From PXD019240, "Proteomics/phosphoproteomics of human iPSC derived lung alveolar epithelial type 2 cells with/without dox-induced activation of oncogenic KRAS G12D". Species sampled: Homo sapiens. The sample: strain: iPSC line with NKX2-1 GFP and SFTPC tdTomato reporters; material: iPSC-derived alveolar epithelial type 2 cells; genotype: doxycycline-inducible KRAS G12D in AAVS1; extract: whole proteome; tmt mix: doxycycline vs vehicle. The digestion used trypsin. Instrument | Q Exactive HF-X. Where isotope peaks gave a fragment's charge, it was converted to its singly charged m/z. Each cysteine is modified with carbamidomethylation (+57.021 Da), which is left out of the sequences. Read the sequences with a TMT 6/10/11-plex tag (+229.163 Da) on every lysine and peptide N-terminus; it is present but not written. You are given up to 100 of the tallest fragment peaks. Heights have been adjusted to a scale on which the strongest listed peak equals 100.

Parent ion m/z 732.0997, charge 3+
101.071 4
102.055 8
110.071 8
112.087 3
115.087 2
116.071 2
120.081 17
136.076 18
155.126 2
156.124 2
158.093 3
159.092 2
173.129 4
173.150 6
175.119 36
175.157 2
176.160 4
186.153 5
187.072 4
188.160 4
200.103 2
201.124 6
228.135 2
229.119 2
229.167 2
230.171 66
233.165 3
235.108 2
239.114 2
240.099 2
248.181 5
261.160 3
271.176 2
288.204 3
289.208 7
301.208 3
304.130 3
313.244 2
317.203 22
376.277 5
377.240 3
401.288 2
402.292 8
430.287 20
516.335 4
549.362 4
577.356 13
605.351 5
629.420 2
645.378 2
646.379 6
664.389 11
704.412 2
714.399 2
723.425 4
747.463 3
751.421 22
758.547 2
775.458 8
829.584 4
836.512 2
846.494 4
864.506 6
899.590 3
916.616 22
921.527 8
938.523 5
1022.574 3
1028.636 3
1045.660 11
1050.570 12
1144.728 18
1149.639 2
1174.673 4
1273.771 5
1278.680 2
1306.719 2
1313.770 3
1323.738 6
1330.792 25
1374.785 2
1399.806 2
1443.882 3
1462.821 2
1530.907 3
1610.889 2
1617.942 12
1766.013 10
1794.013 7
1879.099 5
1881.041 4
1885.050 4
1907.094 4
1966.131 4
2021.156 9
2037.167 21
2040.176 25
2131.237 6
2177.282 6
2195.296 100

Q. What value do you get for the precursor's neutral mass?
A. 2193.277 Da, calculated as (m/z − 1.00728) × 3.

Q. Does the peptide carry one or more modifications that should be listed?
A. No, nothing to report.

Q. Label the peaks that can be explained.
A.
| m/z | ion |
|---|---|
| 230.171 | intact tag |
| 175.119 | y1 |
| 1330.792 | y10 |
| 916.616 | y6 |
| 751.421 | b5 |
| 317.203 | b1 |
| 430.287 | b2 |
| 1144.728 | y8 |
| 120.081 | imm F |
| 577.356 | b3 |
| 1050.570 | b8 |
| 1617.942 | y13 |
| 1045.660 | y7 |
| 664.389 | b4 |
| 1766.013 | a13 |
| 921.527 | b7 |
| 402.292 | a2 |
| 102.055 | imm E |
| 1794.013 | b13 |
| 289.208 | a1 |
| 646.379 | b4-H2O |
| 201.124 | internal-SI |
| 864.506 | b6 |
| 1879.099 | a14 |
| 1273.771 | y9 |
| 173.129 | internal-SI-CO |
| 1907.094 | b14 |
| 829.584 | y5 |
| 187.072 | internal-GE |
| 516.335 | internal-SAK |
| 846.494 | b6-H2O |
| 549.362 | a3 |
| 723.425 | a5 |
| 1028.636 | y7-NH3 |
| 288.204 | y2 |
| 1443.882 | y11 |
| 158.093 | y1-NH3 |
| 1530.907 | y12 |
| 112.087 | imm R-NH3 |
| 1022.574 | a8 |
| 261.160 | internal-LF |
| 899.590 | y6-NH3 |
| 1313.770 | y10-NH3 |
| 233.165 | internal-LF-CO |
| 401.288 | y3 |
| 758.547 | y4 |
| 629.420 | internal-SAKL |
| 229.119 | internal-EV |
| 1278.680 | b10 |
| 271.176 | y2-NH3 |
| 1149.639 | b9 |
| 235.108 | internal-FS |
| 836.512 | a6 |
| 645.378 | internal-ESAK |

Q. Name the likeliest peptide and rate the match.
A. SLFSSIGEVESAKLIR [near certain]